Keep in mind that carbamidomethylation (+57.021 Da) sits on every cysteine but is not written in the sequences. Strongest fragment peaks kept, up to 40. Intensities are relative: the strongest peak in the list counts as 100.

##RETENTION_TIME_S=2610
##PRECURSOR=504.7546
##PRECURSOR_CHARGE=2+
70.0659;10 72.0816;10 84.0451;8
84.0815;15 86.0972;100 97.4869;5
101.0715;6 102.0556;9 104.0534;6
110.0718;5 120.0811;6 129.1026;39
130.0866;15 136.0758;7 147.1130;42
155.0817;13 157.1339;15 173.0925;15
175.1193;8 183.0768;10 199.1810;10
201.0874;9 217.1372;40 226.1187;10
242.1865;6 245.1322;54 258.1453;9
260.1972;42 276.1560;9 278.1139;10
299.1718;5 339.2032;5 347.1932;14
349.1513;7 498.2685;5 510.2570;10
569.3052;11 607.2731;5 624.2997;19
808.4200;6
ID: EAAINYAEK
How sure: very strong, 98%
Mods: none
Error: +2.3 ppm
Share of listed intensity explained: 58%
Backbone bonds with an ion: 6 of 8
Observed mass: 1007.495 Da
Order not fixed by the main ion series: E1-A2, A3-I4
Annotated peaks:
86.0972 immonium L/I
147.1130 y1
129.1026 y1-18
624.2997 y5
84.0815 immonium K-17
130.0866 y1-17
173.0925 a2
347.1932 y3
510.2570 y4
183.0768 b2-18
278.1139 int. NY
102.0556 a1
258.1453 y2-18
201.0874 b2
276.1560 y2
84.0451 immonium E-18
136.0758 immonium Y
349.1513 int. NYA
808.4200 y7
299.1718 int. AIN
607.2731 y5-17

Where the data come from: The protein sample was treated with trypsin for digestion. Spectra from Q Exactive, fragmentation method HCD.